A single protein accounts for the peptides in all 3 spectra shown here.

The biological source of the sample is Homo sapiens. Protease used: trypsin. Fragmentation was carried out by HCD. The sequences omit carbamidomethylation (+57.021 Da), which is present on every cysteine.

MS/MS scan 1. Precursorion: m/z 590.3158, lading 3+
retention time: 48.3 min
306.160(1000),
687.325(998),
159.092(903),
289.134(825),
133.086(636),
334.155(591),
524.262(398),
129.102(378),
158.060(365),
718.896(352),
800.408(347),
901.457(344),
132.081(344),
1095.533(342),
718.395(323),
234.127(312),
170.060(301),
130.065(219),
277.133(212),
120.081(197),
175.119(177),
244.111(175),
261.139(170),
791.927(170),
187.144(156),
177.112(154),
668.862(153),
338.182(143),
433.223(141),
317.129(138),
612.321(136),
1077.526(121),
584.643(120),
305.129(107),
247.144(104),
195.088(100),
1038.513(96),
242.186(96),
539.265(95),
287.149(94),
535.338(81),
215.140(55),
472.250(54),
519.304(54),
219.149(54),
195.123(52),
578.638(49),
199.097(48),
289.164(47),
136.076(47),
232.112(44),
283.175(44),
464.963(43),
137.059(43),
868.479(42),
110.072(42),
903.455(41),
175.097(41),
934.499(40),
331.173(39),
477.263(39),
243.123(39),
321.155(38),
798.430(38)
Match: WFVLKGHTLYWYR 0.99
Explained peaks:
306.160(1000) <a2>,
687.325(998) <y4>,
159.092(903) <imm. W>,
289.134(825) <?>,
133.086(636) <?>,
334.155(591) <b2>,
524.262(398) <y3>,
129.102(378) <?>,
158.060(365) <?>,
718.896(352) <y11(2+) iso1>,
800.408(347) <y5>,
901.457(344) <y6>,
132.081(344) <?>,
1095.533(342) <y8>,
718.395(323) <y11(2+)>,
234.127(312) <?>,
170.060(301) <?>,
130.065(219) <?>,
277.133(212) <?>,
120.081(197) <imm. F>,
175.119(177) <y1>,
244.111(175) <?>,
261.139(170) <?>,
791.927(170) <y12(2+)>,
187.144(156) <TL-CO internal>,
177.112(154) <?>,
668.862(153) <y10(2+)>,
338.182(143) <y2>,
433.223(141) <b3>,
317.129(138) <?>,
612.321(136) <y9(2+)>,
1077.526(121) <y8-H2O>,
584.643(120) <precursor-NH3(3+)>,
305.129(107) <?>,
247.144(104) <FV internal>,
195.088(100) <GH internal>,
1038.513(96) <y7>,
242.186(96) <LK internal>,
539.265(95) <y8-H2O(2+)>,
287.149(94) <?>,
535.338(81) <?>,
215.140(55) <TL internal>,
472.250(54) <?>,
519.304(54) <?>,
219.149(54) <FV-CO internal>,
195.123(52) <?>,
578.638(49) <?>,
199.097(48) <?>,
289.164(47) <?>,
136.076(47) <imm. Y>,
232.112(44) <?>,
283.175(44) <?>,
464.963(43) <?>,
137.059(43) <?>,
868.479(42) <b7>,
110.072(42) <imm. H>,
903.455(41) <?>,
175.097(41) <?>,
934.499(40) <?>,
331.173(39) <?>,
477.263(39) <?>,
243.123(39) <?>,
321.155(38) <y2-NH3>,
798.430(38) <?>

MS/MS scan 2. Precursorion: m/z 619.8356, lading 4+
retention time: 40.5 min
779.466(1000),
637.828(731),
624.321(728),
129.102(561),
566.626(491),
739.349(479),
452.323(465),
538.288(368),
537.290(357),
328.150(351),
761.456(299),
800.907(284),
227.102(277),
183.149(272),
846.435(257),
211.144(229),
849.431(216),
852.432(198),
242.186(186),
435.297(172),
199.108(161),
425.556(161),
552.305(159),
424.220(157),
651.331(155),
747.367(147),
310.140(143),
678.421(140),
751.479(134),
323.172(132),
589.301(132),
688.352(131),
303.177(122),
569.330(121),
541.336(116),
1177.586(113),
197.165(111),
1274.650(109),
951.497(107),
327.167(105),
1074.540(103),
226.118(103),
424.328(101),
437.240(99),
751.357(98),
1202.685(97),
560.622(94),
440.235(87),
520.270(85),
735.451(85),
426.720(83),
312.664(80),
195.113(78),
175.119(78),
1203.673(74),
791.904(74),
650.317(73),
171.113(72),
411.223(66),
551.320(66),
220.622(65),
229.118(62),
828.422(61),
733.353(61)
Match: KIPIPETPPQTPPQ[Deamidated]VLDSPHQR 0.99
Explained peaks:
779.466(1000) <b7>,
637.828(731) <y11(2+)>,
624.321(728) <y5>,
129.102(561) <?>,
566.626(491) <y15(3+)>,
739.349(479) <y6>,
452.323(465) <b4>,
538.288(368) <PIPET internal>,
537.290(357) <y4>,
328.150(351) <PET internal>,
761.456(299) <b7-H2O>,
800.907(284) <y14(2+)>,
227.102(277) <PE internal>,
183.149(272) <IP-CO internal>,
846.435(257) <?>,
211.144(229) <IP internal>,
849.431(216) <y15(2+)>,
852.432(198) <y7>,
242.186(186) <b2>,
435.297(172) <b4-NH3>,
199.108(161) <TP internal>,
425.556(161) <y11(3+)>,
552.305(159) <?>,
424.220(157) <TPPQ internal>,
651.331(155) <PPQ[Deamidated]VLD internal>,
747.367(147) <?>,
310.140(143) <PET-H2O internal>,
678.421(140) <b6>,
751.479(134) <?>,
323.172(132) <PPQ internal>,
589.301(132) <y10(2+)>,
688.352(131) <y12(2+)>,
303.177(122) <y2>,
569.330(121) <?>,
541.336(116) <?>,
1177.586(113) <y10>,
197.165(111) <?>,
1274.650(109) <y11>,
951.497(107) <y8>,
327.167(105) <PQT internal>,
1074.540(103) <?>,
226.118(103) <PQ internal>,
424.328(101) <a4>,
437.240(99) <PIPE internal>,
751.357(98) <?>,
1202.685(97) <b11>,
560.622(94) <?>,
440.235(87) <y3>,
520.270(85) <?>,
735.451(85) <?>,
426.720(83) <y7(2+)>,
312.664(80) <y5(2+)>,
195.113(78) <PP internal>,
175.119(78) <y1>,
1203.673(74) <?>,
791.904(74) <y14-H2O(2+)>,
650.317(73) <PETPPQ internal>,
171.113(72) <TP-CO internal>,
411.223(66) <?>,
551.320(66) <b10(2+)>,
220.622(65) <y3(2+)>,
229.118(62) <Q[Deamidated]V internal>,
828.422(61) <?>,
733.353(61) <?>

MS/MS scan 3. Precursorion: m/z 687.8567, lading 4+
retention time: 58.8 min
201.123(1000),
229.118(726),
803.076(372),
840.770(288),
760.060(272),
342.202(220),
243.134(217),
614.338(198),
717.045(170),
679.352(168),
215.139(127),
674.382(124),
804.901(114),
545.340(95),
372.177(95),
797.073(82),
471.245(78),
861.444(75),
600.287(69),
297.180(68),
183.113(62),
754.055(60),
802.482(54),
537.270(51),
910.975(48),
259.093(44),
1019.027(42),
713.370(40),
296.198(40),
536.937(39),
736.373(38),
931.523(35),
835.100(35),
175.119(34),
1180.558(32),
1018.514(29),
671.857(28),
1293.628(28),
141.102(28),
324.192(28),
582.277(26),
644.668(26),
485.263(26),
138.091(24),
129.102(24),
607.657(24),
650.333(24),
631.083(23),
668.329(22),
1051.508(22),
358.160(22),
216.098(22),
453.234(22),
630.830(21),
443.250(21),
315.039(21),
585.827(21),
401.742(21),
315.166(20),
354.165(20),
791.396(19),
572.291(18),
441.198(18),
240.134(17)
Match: DLLEELSQVLHEDGPAAEKEGTVLR 0.99
Explained peaks:
201.123(1000) <a2>,
229.118(726) <b2>,
803.076(372) <y22(3+)>,
840.770(288) <y23(3+)>,
760.060(272) <y21(3+)>,
342.202(220) <b3>,
243.134(217) <LE internal>,
614.338(198) <y12(2+)>,
717.045(170) <y20(3+)>,
679.352(168) <y19(3+)>,
215.139(127) <LE-CO internal>,
674.382(124) <y6>,
804.901(114) <y15(2+)>,
545.340(95) <y5>,
372.177(95) <LEE internal>,
797.073(82) <?>,
471.245(78) <b4>,
861.444(75) <y16(2+)>,
600.287(69) <b5>,
297.180(68) <?>,
183.113(62) <?>,
754.055(60) <?>,
802.482(54) <y7>,
537.270(51) <y15(3+) iso1>,
910.975(48) <y17(2+)>,
259.093(44) <EE internal>,
1019.027(42) <?>,
713.370(40) <b6>,
296.198(40) <?>,
536.937(39) <y15(3+)>,
736.373(38) <y14(2+)>,
931.523(35) <y8>,
835.100(35) <?>,
175.119(34) <y1>,
1180.558(32) <?>,
1018.514(29) <?>,
671.857(28) <y13(2+)>,
1293.628(28) <?>,
141.102(28) <?>,
324.192(28) <b3-H2O>,
582.277(26) <b5-H2O>,
644.668(26) <?>,
485.263(26) <LLEE internal>,
138.091(24) <?>,
129.102(24) <?>,
607.657(24) <y17(3+)>,
650.333(24) <?>,
631.083(23) <?>,
668.329(22) <?>,
1051.508(22) <?>,
358.160(22) <?>,
216.098(22) <SQ internal>,
453.234(22) <b4-H2O>,
630.830(21) <b11-NH3(2+)>,
443.250(21) <a4>,
315.039(21) <?>,
585.827(21) <y11(2+)>,
401.742(21) <y7(2+)>,
315.166(20) <SQV internal>,
354.165(20) <LEE-H2O internal>,
791.396(19) <?>,
572.291(18) <a5>,
441.198(18) <?>,
240.134(17) <PAA internal>

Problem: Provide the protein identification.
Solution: Connector enhancer of kinase suppressor of ras 1 (CNKSR1, Q969H4).

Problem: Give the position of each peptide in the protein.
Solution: DLLEELSQVLHEDGPAAEKEGTVLR (148-172), KIPIPETPPQTPPQVLDSPHQR (283-304), WFVLKGHTLYWYR (428-440).

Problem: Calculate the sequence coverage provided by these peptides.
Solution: 8% of the sequence (60 out of 720 residues).